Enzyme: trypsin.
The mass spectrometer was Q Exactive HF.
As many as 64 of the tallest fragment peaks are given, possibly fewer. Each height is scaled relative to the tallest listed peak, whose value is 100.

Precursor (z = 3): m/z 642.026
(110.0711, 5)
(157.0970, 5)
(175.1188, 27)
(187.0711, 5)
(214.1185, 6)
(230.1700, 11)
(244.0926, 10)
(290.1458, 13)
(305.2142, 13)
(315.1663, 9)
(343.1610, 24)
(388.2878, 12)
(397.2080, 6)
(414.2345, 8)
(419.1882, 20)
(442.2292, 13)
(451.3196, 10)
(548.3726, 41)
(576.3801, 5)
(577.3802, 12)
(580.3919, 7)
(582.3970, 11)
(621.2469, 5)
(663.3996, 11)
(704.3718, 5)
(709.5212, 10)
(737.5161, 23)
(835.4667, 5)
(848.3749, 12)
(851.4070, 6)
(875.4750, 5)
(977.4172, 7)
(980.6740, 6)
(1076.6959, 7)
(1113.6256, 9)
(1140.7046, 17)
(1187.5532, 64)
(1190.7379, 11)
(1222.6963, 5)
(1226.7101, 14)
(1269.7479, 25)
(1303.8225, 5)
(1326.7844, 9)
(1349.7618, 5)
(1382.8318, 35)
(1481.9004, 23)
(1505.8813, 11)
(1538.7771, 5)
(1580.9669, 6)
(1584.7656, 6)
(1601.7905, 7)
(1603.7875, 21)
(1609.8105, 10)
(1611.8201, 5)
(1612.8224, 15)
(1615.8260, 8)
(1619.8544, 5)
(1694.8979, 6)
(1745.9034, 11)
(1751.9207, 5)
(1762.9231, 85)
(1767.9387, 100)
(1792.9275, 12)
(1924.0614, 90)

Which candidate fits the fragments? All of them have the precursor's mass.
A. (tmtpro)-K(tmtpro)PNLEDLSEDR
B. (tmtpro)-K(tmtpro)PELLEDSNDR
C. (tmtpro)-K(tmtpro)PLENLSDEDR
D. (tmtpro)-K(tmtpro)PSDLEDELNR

C ((tmtpro)-K(tmtpro)PLENLSDEDR). b and y ions matched: 8 for A, 7 for B, 13 for C and 4 for D.

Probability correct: 99%
Assignments: {"precursor+": 1924.06, "y10+": 1187.55, "y1+": 175.12, "b1+": 737.52, "y3+": 419.19, "tag ion": 305.21, "y2+": 290.15, "y7+": 848.37, "b8+": 1505.88, "b5+": 1190.74, "a1+": 709.52, "internal-NLS": 315.17, "y8+": 977.42, "b4+": 1076.70, "y5+": 621.25, "b10++": 875.48, "b6+": 1303.82}